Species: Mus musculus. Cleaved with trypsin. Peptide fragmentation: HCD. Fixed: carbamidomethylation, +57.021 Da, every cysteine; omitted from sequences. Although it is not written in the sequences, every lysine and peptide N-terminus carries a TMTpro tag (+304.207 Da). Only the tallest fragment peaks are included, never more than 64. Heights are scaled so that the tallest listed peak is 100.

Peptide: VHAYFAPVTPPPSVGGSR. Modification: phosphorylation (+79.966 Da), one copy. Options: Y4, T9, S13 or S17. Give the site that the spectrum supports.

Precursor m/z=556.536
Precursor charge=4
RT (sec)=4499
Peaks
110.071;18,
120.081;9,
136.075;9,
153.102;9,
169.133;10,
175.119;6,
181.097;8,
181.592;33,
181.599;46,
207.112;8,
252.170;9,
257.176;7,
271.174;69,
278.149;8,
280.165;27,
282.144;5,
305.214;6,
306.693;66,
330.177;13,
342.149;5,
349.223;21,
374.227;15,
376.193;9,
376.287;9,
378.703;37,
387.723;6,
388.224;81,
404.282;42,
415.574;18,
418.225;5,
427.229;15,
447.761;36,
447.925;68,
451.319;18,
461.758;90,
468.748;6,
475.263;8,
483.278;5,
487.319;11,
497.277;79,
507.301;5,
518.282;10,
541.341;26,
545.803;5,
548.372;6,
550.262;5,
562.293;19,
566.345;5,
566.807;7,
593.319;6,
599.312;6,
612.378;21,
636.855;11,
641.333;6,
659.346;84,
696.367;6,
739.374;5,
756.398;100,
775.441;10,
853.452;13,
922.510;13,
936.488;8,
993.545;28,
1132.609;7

The ions y8 2+ at 378.703, y7 at 659.346 and y8 at 756.398 fit T9 and not S13. Ion(s) b4 2+ at 388.224, b5 2+ at 461.758 and b6 2+ at 497.277: match for T9, no match for Y4. The fragment evidence, y8 2+ at 378.703, y7 at 659.346 and y8 at 756.398, agrees with T9 but not with S17. The modification is placed on T9, which gives VHAYFAPVT[+79.9663]PPPSVGGSR.

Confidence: confident, 99%
Peak labels: 756.398 -> y8, 461.758 -> b5 2+, 659.346 -> y7, 388.224 -> b4 2+, 497.277 -> b6 2+, 271.174 -> b2 2+, 306.693 -> b3 2+, 404.282 -> b1, 378.703 -> y8 2+, 993.545 -> b6, 541.341 -> b2, 612.378 -> b3, 562.293 -> y6, 110.071 -> imm. H, 427.229 -> y9 2+, 922.510 -> b5, 330.177 -> y7 2+, 853.452 -> y9, 636.855 -> b9-H3PO4 2+, 518.282 -> y11-H3PO4 2+, 775.441 -> b4, 376.287 -> a1, 120.081 -> imm. F, 136.075 -> imm. Y, 376.193 -> y4, 475.263 -> y5, 936.488 -> y10-H3PO4, 566.807 -> y12-H3PO4 2+, 1132.609 -> y12-H3PO4, 468.748 -> y10-H3PO4 2+, 305.214 -> whole tag, 175.119 -> y1, 641.333 -> y7-H2O, 418.225 -> y9-H2O 2+, 282.144 -> PPS internal, 545.803 -> b7 2+, 739.374 -> y8-NH3